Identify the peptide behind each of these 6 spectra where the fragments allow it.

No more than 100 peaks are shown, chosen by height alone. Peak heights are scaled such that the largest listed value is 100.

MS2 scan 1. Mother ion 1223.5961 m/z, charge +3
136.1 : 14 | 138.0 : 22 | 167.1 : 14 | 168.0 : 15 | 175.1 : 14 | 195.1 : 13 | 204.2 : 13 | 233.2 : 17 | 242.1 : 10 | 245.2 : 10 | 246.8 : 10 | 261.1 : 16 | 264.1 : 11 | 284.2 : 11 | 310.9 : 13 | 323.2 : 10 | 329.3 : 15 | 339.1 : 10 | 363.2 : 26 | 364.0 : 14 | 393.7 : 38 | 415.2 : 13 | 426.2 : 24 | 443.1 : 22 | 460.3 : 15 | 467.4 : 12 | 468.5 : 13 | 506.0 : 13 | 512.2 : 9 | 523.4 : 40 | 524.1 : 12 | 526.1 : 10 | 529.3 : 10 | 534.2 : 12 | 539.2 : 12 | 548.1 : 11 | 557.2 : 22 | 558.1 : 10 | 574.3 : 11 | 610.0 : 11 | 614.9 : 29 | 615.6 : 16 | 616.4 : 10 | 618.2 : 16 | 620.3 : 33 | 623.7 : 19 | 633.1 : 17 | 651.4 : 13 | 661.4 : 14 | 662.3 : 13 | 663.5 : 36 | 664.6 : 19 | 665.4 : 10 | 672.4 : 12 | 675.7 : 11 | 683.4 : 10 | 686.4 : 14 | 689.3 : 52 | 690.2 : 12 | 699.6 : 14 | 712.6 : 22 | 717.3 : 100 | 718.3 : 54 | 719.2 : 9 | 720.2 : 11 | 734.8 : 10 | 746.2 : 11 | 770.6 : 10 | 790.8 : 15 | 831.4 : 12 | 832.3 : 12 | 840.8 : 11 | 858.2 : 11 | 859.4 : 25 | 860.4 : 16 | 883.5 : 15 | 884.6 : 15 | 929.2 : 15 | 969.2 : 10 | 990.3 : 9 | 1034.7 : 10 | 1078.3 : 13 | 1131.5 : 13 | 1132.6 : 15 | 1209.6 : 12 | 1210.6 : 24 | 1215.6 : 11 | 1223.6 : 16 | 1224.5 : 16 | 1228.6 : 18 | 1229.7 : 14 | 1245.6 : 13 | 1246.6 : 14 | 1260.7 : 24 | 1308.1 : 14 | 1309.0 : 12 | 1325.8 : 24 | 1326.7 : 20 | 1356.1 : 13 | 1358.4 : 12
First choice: not identified

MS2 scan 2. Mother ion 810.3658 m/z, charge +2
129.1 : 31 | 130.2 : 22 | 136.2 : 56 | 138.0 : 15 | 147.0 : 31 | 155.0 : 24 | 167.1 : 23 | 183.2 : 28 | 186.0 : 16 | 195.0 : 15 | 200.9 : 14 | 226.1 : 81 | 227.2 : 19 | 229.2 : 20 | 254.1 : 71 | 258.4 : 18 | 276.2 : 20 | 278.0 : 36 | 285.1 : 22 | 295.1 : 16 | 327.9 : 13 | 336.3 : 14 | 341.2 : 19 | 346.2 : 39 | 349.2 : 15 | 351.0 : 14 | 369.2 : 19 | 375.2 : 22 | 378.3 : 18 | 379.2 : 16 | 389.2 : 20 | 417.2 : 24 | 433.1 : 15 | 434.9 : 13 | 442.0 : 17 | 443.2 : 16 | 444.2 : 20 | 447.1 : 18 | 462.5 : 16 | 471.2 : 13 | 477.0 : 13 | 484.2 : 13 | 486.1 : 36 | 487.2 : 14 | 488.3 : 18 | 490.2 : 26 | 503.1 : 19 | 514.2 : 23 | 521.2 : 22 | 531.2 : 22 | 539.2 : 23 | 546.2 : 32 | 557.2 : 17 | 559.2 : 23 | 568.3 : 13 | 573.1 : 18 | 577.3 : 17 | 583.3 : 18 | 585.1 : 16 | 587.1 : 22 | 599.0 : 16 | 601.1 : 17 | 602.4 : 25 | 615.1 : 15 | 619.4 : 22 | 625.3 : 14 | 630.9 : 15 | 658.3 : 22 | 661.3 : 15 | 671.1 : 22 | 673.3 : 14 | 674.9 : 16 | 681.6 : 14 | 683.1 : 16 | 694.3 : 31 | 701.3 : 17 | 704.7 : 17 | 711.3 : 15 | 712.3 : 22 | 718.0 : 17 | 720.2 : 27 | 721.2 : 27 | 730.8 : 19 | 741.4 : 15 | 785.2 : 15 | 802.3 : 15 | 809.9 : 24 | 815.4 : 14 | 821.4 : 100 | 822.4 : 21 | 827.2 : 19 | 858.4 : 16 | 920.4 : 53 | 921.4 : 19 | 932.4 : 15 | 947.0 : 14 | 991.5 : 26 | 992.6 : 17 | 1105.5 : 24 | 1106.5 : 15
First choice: AS[+79.9663]LYNAVTTEDVEK
Estimated confidence: almost certain
Elemental formula: C66H107N16O29P
Backbone bonds with an ion: 9 of 13
Organism: Mus musculus
Residues whose order the peaks leave open: A1-Y4, T9-E10
Fragment ions: 129.1 [y1-H2O], 136.2 [immonium Y], 147.0 [y1], 254.1 [b3-H3PO4], 276.2 [y2], 375.2 [y3], 417.2 [b4-H3PO4], 490.2 [y4], 531.2 [b5-H3PO4], 701.3 [b7-H3PO4], 720.2 [y6], 821.4 [y7], 822.4 [y7 iso1], 920.4 [y8], 921.4 [y8 iso1], 991.5 [y9], 992.6 [y9 iso1], 1105.5 [y10], 1106.5 [y10 iso1]

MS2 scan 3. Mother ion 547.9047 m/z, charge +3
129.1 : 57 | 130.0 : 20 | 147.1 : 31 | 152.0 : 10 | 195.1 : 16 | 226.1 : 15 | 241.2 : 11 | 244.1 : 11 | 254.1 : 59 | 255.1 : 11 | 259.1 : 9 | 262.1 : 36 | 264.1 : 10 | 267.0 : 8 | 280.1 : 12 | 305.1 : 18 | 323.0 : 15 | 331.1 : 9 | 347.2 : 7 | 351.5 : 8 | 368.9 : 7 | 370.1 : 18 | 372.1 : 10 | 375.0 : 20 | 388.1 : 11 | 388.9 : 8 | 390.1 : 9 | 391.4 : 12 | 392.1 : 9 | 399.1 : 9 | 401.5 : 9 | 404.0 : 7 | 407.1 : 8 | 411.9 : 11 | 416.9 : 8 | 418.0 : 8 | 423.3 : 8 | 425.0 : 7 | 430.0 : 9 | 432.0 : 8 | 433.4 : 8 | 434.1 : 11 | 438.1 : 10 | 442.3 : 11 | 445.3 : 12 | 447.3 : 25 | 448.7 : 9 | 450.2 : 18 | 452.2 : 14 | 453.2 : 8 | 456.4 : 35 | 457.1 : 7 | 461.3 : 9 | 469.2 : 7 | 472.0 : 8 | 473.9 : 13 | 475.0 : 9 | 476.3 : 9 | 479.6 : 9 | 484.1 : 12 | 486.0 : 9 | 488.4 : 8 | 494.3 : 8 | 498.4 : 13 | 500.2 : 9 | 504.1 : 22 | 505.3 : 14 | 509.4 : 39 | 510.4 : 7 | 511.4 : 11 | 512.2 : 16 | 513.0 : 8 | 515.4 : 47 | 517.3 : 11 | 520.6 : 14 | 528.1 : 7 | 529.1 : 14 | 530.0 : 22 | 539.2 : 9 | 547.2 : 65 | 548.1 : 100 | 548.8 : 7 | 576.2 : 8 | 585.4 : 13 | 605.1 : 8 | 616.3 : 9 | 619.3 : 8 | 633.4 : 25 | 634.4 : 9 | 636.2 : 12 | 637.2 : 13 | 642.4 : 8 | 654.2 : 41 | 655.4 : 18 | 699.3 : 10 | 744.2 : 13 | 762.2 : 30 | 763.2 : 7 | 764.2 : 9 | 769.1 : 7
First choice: RPS[+79.9663]ESDKEEELDK
Estimated confidence: more likely than not
Lower-ranked matches: RPSES[+79.9663]DKEEELDK (less likely)
Organism: Mus musculus
Fragment ions (best match): 129.1 [a1 or y1-H2O], 147.1 [y1], 226.1 [a2], 254.1 [b2], 262.1 [y2], 375.0 [y3], 452.2 [b4-H3PO4], 456.4 [b8-H3PO4(2+)], 504.1 [y4], 515.4 [precursor-H3PO4(3+)], 539.2 [b5-H3PO4], 585.4 [b10-H3PO4(2+)], 633.4 [y5], 637.2 [b5], 762.2 [y6], 763.2 [y6 iso1]

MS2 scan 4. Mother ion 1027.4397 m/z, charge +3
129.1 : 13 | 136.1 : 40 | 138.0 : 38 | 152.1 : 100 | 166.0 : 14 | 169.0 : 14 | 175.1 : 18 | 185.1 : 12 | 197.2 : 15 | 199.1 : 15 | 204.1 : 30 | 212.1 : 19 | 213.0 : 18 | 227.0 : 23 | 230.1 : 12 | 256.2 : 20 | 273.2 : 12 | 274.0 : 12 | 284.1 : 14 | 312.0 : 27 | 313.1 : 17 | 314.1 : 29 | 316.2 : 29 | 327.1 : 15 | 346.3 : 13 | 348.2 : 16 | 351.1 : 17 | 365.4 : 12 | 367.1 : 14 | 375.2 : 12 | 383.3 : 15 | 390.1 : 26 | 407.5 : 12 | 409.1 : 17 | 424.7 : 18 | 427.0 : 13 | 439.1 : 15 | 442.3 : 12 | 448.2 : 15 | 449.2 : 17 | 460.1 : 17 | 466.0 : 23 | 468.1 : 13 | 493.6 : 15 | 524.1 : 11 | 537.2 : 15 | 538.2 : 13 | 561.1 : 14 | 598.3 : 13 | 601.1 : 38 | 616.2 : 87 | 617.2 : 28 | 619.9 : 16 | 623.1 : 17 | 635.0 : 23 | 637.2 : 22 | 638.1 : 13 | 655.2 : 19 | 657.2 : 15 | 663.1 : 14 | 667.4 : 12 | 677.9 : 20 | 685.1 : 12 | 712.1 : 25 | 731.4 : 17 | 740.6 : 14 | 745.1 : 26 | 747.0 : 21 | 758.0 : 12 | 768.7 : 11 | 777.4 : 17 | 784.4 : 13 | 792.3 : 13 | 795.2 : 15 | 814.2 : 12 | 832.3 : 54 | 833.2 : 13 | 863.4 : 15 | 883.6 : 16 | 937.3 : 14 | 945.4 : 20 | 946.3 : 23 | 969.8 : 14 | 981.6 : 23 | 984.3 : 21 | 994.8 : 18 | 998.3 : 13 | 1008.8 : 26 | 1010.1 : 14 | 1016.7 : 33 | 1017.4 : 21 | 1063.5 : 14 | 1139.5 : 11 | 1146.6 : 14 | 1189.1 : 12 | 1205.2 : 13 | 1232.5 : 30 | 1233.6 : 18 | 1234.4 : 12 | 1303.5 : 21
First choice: unidentified

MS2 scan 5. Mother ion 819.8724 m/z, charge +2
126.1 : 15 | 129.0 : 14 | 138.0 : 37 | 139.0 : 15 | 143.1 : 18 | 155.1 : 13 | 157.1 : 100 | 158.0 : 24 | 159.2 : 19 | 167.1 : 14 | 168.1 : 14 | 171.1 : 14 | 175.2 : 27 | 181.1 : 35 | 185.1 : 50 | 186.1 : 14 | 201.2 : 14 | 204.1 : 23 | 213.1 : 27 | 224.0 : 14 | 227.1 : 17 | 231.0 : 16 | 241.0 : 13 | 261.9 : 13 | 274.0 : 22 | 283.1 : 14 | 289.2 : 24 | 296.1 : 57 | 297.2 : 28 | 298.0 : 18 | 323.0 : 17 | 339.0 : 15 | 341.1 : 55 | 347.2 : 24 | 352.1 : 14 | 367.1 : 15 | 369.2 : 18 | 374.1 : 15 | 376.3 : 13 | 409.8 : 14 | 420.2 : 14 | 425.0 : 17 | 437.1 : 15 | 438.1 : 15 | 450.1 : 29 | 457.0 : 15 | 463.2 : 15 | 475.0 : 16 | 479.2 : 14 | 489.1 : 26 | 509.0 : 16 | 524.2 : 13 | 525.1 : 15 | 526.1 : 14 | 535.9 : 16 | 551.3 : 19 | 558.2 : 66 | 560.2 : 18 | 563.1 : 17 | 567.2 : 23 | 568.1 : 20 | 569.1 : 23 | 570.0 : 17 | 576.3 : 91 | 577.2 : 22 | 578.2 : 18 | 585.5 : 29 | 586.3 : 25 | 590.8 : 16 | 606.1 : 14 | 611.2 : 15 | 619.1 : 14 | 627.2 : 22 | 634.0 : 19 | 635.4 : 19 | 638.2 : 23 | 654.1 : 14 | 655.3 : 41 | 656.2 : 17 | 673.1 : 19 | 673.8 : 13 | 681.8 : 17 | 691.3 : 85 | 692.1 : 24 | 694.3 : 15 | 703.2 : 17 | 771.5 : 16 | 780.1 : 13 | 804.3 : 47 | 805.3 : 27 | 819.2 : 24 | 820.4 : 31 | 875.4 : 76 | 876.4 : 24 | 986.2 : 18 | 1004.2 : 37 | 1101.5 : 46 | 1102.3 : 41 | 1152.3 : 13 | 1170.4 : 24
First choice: VLGTS[+79.9663]PEAIDSAENR
Estimated confidence: highly likely
Lower-ranked matches: VLGT[+79.9663]SPEAIDSAENR (less likely)
Elemental formula: C64H108N19O29P
Backbone bonds with an ion: 10 of 14
Organism: Mus musculus
Residues whose order the peaks leave open: V1-L2, G3-S5, A12-E13
Fragment ions (best match): 157.1 [y1-H2O], 175.2 [y1], 185.1 [a2], 213.1 [b2], 289.2 [y2], 489.1 [y4], 551.3 [y10(2+)], 576.3 [y5], 577.2 [y5 iso1], 691.3 [y6], 692.1 [y6 iso1], 804.3 [y7], 805.3 [y7 iso1], 875.4 [y8], 876.4 [y8 iso1], 1004.2 [y9], 1101.5 [y10], 1170.4 [y11-H3PO4]

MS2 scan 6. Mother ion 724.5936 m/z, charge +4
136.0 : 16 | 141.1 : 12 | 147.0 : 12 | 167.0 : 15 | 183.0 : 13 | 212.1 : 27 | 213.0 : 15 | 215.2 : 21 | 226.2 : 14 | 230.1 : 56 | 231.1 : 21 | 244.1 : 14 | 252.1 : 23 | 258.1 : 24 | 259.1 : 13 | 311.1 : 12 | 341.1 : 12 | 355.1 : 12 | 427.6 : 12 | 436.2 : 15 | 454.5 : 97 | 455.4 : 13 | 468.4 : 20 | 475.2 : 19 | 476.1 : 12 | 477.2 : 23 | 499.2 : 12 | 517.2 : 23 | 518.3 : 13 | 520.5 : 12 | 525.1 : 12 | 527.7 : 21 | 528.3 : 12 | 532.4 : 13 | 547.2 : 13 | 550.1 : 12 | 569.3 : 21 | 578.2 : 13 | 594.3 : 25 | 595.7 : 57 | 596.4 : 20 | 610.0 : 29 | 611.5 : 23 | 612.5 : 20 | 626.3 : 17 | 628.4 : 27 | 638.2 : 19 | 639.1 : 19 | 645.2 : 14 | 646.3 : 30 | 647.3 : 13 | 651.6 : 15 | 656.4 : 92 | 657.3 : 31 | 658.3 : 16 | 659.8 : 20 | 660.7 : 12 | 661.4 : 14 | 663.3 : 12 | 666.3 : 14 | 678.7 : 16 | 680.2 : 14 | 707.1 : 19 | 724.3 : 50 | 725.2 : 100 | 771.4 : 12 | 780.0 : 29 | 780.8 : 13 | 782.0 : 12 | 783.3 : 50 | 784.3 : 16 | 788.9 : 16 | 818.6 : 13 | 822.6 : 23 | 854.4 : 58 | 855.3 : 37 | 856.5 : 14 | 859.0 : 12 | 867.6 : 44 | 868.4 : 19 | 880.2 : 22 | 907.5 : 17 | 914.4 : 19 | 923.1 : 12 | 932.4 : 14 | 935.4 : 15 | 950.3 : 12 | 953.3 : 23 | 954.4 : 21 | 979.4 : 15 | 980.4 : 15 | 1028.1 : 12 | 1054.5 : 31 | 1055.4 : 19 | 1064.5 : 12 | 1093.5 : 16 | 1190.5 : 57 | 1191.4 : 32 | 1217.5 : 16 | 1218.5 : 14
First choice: RPLTTSPS[+79.9663]LEGTQETYTVAHEENVR
Estimated confidence: more likely than not
Lower-ranked matches: RPLTTS[+79.9663]PSLEGTQETYTVAHEENVR (less likely)
Organism: Mus musculus
Fragment ions (best match): 136.0 [immonium Y], 468.4 [b9-H3PO4(2+) or b4], 517.2 [y4], 569.3 [b5], 628.4 [a6 or y5-H2O], 646.3 [y5], 647.3 [y5 iso1], 656.4 [b6], 657.3 [b6 iso1], 783.3 [y6], 784.3 [y6 iso1], 854.4 [y7], 855.3 [y7 iso1], 867.6 [y15(2+)], 923.1 [b17-H3PO4(2+) or y16-H2O(2+)], 932.4 [y16(2+)], 935.4 [y8-H2O or b9-H3PO4], 953.3 [y8], 1054.5 [y9], 1055.4 [y9 iso1], 1064.5 [b10-H3PO4], 1190.5 [b21(2+)], 1217.5 [y10], 1218.5 [y10 iso1]

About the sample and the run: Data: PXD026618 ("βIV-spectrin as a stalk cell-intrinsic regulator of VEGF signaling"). Species of origin: Mus musculus. The study asks how the cytoskeletal protein betaIV-spectrin regulates sprouting angiogenesis and VEGF receptor 2 signaling. Proteomes and phosphoproteomes of control and betaIV-spectrin knockdown (shRNA) mouse embryonic endothelial cells were compared by label-free LC-MS/MS. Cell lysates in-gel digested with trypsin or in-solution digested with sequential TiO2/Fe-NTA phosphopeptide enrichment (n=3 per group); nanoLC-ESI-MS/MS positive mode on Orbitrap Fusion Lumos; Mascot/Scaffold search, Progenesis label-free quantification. Instrument = Orbitrap Fusion Lumos. Fragment tolerance: 0.5 m/z.